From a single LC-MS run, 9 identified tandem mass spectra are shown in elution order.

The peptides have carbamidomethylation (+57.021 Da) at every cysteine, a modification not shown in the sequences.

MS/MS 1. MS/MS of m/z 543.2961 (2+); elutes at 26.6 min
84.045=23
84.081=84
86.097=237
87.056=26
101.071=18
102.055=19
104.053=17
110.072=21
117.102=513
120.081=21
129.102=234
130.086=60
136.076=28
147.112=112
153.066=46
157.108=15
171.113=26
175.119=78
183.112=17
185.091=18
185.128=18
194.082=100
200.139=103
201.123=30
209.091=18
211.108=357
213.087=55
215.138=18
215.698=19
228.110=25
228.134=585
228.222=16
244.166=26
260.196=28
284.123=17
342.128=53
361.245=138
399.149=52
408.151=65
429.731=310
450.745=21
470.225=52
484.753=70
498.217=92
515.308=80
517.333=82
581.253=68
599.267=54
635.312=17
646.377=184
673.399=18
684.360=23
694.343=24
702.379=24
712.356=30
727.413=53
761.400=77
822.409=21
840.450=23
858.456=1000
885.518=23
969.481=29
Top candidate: VQPDEGVTLK
Assignment confidence: 0.99
Lower-ranked matches: none
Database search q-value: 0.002 | From protein: Glucose-6-phosphate 1-dehydrogenase (zwf, Q0RH17) | Measured neutral mass: 1084.578 Da | Order not fixed by the main ion series: V1-Q2, G6-V7
Fragment ions: y1 (147.11), y2 (260.20), y3 (361.25), y5 (517.33), y6 (646.38), y7 (761.40), y8 (858.46), y8(2+) (429.73), b2 (228.13), y1-18 (129.10), y1-17 (130.09), y8-18 (840.45), y9-17 (969.48), y9-18(2+) (484.75), b2-17 (211.11), a2 (200.14), int VT-18 (183.11), int PD-28 (185.09), int VT (201.12), int PD (213.09), int TL (215.14), int PDE (342.13), int PDEG (399.15), int PDEGV (498.22), int PDEGVT (599.27), imm. E-18 (84.05), imm. K-17 (84.08), imm. L/I (86.10), imm. Q (101.07), imm. E (102.06)

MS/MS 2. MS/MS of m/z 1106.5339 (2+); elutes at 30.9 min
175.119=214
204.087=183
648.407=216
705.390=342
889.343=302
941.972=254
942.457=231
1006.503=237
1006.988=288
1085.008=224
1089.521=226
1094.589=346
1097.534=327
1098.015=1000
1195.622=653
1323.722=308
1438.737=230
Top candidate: AEEYGSHDKTFEIATTGTVR
Assignment confidence: 0.90
Lower-ranked matches: none
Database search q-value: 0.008 | From protein: Isocitrate dehydrogenase [NADP] (icd, Q0RKL6) | Measured neutral mass: 2211.053 Da | Order not fixed by the main ion series: A1-E2, Y4-H7, F11-I13, A14-V19
Fragment ions: y1 (175.12), y7 (705.39), y10 (1094.59), y11 (1195.62), y12 (1323.72), y13 (1438.74), y17(2+) (941.97), y18(2+) (1006.50), b8 (889.34), p-18(2+) (1097.53), p-17(2+) (1098.02)

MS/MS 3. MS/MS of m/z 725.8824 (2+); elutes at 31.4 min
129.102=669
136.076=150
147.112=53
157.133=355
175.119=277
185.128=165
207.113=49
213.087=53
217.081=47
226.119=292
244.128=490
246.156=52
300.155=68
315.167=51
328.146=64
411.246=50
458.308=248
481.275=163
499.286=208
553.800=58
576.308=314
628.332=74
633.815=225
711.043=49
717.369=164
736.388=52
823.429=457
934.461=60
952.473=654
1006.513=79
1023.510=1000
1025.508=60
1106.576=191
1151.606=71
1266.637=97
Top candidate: ALDKAESYDIVAR
Assignment confidence: 0.99
Lower-ranked matches: none
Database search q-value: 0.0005 | From protein: Small ribosomal subunit protein uS9 (rpsI, Q0RRN8) | Measured neutral mass: 1449.750 Da | Order not fixed by the main ion series: A1-L2, S7-D9, I10-V11
Fragment ions: y1 (175.12), y2 (246.16), y4 (458.31), y7 (823.43), y8 (952.47), y9 (1023.51), y10 (1151.61), y10(2+) (576.31), y11 (1266.64), y11(2+) (633.82), b2 (185.13), b3 (300.16), b5 (499.29), b6 (628.33), y8-18 (934.46), b5-18 (481.28), a2 (157.13), p-17(2+) (717.37), int ES (217.08), int DK (244.13), int DKA (315.17), imm. Y (136.08)

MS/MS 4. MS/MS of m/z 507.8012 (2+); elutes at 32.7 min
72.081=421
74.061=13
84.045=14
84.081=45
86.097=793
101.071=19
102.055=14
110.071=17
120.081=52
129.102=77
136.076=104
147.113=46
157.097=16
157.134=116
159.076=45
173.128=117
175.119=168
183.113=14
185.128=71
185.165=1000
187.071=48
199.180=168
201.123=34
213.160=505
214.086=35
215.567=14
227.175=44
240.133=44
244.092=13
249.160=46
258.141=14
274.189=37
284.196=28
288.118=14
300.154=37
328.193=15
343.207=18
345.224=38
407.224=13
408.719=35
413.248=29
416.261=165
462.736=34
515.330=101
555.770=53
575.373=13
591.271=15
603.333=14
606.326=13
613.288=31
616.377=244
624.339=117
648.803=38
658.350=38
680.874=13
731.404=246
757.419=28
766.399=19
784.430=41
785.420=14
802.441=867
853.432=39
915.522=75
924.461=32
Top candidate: VLADTVAAVR
Assignment confidence: 0.99
Lower-ranked matches: none
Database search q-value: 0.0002 | From protein: Stress-inducible protein putative adenine nucleotide-binding domain (FRAAL4243, Q0RHY8) | Measured neutral mass: 1013.588 Da | Order not fixed by the main ion series: none
Fragment ions: y1 (175.12), y2 (274.19), y3 (345.22), y4 (416.26), y5 (515.33), y6 (616.38), y7 (731.40), y8 (802.44), y9 (915.52), b2 (213.16), b3 (284.20), y8-18 (784.43), y8-17 (785.42), a2 (185.17), int LA-28 (157.13), int AD-28 (159.08), int TV-28 (173.13), int TV-18 (183.11), int LA (185.13), int AD (187.07), int TV (201.12), int ADT (288.12), int LAD (300.15), imm. V (72.08), imm. T (74.06), imm. L/I (86.10)

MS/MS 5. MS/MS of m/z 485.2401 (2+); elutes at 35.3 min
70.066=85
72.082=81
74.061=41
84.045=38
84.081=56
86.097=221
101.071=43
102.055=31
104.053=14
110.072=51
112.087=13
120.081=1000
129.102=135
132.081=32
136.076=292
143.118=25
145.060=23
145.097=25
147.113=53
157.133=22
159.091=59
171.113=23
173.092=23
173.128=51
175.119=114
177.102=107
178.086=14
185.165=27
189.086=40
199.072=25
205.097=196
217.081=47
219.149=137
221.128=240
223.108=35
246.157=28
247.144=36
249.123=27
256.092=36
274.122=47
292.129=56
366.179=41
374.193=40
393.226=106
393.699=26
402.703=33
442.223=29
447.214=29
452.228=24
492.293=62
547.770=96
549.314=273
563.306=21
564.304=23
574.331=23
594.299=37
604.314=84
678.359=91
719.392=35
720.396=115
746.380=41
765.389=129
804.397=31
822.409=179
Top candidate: FGSEGVFAR
Assignment confidence: 0.90
Lower-ranked matches: none
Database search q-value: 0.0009 | From protein: Aldoketoreductase (FRAAL5526, Q0REF1) | Measured neutral mass: 968.466 Da | Order not fixed by the main ion series: none
Fragment ions: y1 (175.12), y2 (246.16), y3 (393.23), y4 (492.29), y5 (549.31), y6 (678.36), y7 (765.39), y8 (822.41), b2 (205.10), b3 (292.13), y7-18(2+) (374.19), y8-18 (804.40), y8-18(2+) (402.70), b3-18 (274.12), a2 (177.10), int GS (145.06), int SE-28 (189.09), int SE-18 (199.07), int SE (217.08), int VF-28 (219.15), int VF (247.14), imm. V (72.08), imm. E-18 (84.05), imm. E (102.06), imm. R-17 (112.09), imm. F (120.08)

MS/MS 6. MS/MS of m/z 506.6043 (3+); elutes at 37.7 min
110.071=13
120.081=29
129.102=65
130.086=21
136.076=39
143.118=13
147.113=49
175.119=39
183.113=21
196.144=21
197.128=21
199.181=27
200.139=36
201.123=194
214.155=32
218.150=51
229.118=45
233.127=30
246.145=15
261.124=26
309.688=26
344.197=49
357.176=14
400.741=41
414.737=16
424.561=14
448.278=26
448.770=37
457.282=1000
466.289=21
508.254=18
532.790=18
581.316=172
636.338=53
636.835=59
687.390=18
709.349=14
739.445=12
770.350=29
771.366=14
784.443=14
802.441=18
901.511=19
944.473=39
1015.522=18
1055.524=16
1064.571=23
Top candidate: DLQPYVGRELEAK
Assignment confidence: 0.99
Lower-ranked matches: none
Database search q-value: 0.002 | From protein: Small ribosomal subunit protein bS1 (rpsA, Q0RPU6) | Measured neutral mass: 1516.791 Da | Order not fixed by the main ion series: D1-L2, G7-E11
Fragment ions: y1 (147.11), y2 (218.15), y7 (802.44), y8 (901.51), y9 (1064.57), y9(2+) (532.79), y10(2+) (581.32), b2 (229.12), b3 (357.18), y1-18 (129.10), y1-17 (130.09), y2-18 (200.14), y11-18(2+) (636.34), y11-17(2+) (636.84), a2 (201.12), imm. Y (136.08)

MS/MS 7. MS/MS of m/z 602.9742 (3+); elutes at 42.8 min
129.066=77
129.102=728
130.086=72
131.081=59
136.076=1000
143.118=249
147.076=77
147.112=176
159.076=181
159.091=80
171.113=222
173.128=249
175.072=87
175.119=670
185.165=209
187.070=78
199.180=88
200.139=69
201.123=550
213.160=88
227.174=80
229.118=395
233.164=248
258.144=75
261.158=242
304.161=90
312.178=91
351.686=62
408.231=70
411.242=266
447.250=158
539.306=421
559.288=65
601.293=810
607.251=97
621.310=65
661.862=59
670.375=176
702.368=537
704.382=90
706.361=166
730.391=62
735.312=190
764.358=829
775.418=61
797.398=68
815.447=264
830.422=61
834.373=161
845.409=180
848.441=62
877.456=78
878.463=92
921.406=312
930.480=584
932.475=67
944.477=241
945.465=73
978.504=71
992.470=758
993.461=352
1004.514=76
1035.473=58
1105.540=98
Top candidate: RLDTDYIDLYQVHR
Assignment confidence: 0.99
Lower-ranked matches: none
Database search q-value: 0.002 | From protein: Aldoketoreductase (FRAAL5526, Q0REF1) | Measured neutral mass: 1805.901 Da | Order not fixed by the main ion series: R1-D5
Fragment ions: y1 (175.12), y2 (312.18), y3 (411.24), y4 (539.31), y5 (702.37), y5(2+) (351.69), y6 (815.45), y6(2+) (408.23), y7 (930.48), b5 (601.29), b6 (764.36), b8 (992.47), b9 (1105.54), int LD-28 (201.12), int LD (229.12), imm. Y (136.08)

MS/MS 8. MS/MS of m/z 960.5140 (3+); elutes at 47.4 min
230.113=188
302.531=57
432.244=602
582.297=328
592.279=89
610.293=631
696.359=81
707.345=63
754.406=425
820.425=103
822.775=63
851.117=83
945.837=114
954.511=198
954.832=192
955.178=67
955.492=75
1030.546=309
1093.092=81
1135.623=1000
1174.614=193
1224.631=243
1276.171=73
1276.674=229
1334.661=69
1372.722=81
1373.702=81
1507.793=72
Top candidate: TGAVSGHPLPAGLVDGSRLPSTIYTPSTK
Assignment confidence: 0.90
Lower-ranked matches: none
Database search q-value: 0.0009 | From protein: Phosphoribosylaminoimidazole-succinocarboxamide synthase (purC, Q0RB96) | Measured neutral mass: 2878.520 Da | Order not fixed by the main ion series: T1-A3, S5-H7, P10-D15, G16-I23, Y24-T25, P26-K29
Fragment ions: y4 (432.24), y6 (696.36), y14 (1507.79), y14(2+) (754.41), y20(2+) (1030.55), y22(2+) (1135.62), y25(2+) (1276.17), b3 (230.11), b7 (610.29), b8 (707.35), b9 (820.43), b15 (1372.72), b25(2+) (1224.63), b7-18 (592.28), a7 (582.30), p-18(3+) (954.51), p-17(3+) (954.83)

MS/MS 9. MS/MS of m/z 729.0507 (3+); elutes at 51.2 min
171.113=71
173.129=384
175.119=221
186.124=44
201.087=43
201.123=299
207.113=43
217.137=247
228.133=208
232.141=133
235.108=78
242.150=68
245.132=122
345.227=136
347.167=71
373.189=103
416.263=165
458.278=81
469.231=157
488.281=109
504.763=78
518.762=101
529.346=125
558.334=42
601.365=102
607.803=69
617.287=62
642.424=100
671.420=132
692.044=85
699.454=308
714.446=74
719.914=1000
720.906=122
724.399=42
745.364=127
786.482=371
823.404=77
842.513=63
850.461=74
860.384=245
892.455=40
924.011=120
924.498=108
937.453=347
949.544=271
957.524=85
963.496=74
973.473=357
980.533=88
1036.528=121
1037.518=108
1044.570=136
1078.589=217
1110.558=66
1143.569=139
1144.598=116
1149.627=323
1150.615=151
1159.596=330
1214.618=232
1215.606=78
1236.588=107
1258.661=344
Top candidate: AASIGHATNNVAEYSGLIAGLR
Assignment confidence: 0.99
Lower-ranked matches: none
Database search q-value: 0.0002 | From protein: Bifunctional protein (Ribonuclease H/phosphoglycerate mutase) (FRAAL2221, Q0RNL6) | Measured neutral mass: 2184.130 Da | Order not fixed by the main ion series: A1-N9, G20-L21
Fragment ions: y1 (175.12), y3 (345.23), y4 (416.26), y5 (529.35), y6 (642.42), y7 (699.45), y8 (786.48), y9 (949.54), y10 (1078.59), y11 (1149.63), b9 (823.40), b10 (937.45), b10(2+) (469.23), b11 (1036.53), b11(2+) (518.76), b13 (1236.59), int IAG (242.15)

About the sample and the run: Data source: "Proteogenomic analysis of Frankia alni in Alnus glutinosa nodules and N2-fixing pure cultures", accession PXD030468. The sample is from Frankia alni. The peptides result from digestion with trypsin. Spectrometer: Q Exactive HF.